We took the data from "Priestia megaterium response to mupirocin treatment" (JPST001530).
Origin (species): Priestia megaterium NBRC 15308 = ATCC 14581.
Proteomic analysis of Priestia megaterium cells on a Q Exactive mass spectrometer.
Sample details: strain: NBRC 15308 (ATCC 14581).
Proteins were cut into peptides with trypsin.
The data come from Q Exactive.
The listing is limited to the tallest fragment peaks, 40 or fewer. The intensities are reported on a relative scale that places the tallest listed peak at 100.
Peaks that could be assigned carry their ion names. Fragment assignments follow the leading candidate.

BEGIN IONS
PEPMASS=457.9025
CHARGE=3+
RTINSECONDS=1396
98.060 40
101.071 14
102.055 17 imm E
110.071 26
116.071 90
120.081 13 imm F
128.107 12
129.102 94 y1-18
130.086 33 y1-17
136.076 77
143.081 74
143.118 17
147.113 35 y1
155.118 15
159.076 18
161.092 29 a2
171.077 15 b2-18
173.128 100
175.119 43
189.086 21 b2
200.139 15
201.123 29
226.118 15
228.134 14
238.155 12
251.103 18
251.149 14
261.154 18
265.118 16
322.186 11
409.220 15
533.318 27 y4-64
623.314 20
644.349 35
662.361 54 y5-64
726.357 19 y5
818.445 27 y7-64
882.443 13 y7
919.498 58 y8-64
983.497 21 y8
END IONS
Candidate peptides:
  STTVTGVEM[+15.9949]FRK	fairly confident, 90%
PTMs: oxidation on M9; Chemical formula: C58H98N16O20S; Calculated mass: 1370.6864 Da; Error: -0.5 ppm; Cleavages seen: 5 of 11; Protein: Elongation factor Tu (tuf, A0A0B6AH72); Position in protein: 255-266